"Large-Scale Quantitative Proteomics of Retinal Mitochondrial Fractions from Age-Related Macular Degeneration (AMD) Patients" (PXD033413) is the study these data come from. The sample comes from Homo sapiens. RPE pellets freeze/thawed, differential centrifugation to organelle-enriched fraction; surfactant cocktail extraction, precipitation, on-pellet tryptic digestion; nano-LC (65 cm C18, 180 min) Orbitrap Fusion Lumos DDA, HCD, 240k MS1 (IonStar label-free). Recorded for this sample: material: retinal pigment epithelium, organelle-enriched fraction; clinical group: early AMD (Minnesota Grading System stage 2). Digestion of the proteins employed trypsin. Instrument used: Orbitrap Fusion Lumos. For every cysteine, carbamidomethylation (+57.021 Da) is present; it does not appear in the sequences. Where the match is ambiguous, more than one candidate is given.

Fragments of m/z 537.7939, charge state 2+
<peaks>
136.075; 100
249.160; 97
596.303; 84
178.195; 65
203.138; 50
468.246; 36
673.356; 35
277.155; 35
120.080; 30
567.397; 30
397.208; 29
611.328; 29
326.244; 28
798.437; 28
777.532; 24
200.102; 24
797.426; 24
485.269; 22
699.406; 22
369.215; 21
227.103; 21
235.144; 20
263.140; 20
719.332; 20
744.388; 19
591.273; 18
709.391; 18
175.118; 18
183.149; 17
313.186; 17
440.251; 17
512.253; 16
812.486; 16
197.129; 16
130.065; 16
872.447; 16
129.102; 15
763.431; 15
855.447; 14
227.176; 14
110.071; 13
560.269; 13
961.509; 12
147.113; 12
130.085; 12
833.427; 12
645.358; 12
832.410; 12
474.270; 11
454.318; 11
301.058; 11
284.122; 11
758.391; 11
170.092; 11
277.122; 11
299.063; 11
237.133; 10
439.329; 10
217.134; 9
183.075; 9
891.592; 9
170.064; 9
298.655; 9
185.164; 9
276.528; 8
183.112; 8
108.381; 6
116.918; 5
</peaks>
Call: LYPEGLAQLA, 99%
Modifications: none | Elemental formula: C50H79N11O15 | Calculated mass: 1073.5757 Da | Precursor mass error: -2.3 ppm | Share of listed intensity explained: 41% | Source protein: V-type proton ATPase subunit d 1 (ATP6V0D1, P61421) | Residues: 247-256 | Neutral mass: 1073.573 Da | Termini: one end was not made by the enzyme | Residues whose order the peaks leave open: P3-G5, L9-A10
Explained peaks: 136.075 [Y immonium]; 203.138 [y2+]; 249.160 [a2+]; 277.155 [b2+]; 284.122 [internal-PEG]; 313.186 [y3-H2O+]; 397.208 [internal-PEGL]; 468.246 [internal-PEGLA]; 560.269 [b5+]; 596.303 [internal-PEGLAQ]; 645.358 [a6+]; 673.356 [b6+]; 744.388 [b7+]; 798.437 [y8+]; 872.447 [b8+]; 961.509 [y9+]